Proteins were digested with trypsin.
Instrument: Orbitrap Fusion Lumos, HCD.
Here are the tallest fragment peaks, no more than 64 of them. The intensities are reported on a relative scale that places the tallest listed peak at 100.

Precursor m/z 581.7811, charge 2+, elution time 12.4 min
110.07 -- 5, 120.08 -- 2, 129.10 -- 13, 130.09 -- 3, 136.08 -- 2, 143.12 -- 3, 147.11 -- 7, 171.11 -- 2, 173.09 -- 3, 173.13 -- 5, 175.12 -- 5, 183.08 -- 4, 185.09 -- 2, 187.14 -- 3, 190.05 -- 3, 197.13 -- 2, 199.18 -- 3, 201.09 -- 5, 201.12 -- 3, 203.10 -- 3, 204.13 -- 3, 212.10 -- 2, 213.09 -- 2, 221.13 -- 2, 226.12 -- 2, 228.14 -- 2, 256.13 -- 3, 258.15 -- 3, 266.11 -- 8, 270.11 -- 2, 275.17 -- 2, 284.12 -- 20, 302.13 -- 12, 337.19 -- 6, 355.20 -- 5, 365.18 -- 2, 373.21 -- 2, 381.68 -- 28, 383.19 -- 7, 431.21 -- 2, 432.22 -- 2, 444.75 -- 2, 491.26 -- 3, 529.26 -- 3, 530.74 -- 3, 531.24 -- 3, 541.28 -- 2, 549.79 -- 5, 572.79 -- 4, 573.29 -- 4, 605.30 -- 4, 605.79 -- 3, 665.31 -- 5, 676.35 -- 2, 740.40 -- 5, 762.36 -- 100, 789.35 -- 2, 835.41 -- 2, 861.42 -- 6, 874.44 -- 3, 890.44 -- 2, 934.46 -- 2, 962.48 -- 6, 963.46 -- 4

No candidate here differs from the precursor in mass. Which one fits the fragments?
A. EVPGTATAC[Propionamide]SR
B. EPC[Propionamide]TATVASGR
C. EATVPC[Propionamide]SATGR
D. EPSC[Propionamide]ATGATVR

Result: C, EATVPC[Propionamide]SATGR. Ion matches (b and y): 2 for A, 1 for B, 10 for C and 1 for D.

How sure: 90%
Peaks accounted for:
173.09,a2
173.13,int. TV-CO
175.12,y1
183.08,b2-H2O
197.13,int. VP
201.09,b2
201.12,int. TV
284.12,b3-H2O
302.13,b3
381.68,y7++
383.19,b4-H2O
431.21,y8++
491.26,y5
665.31,y6
762.36,y7
861.42,y8
962.48,y9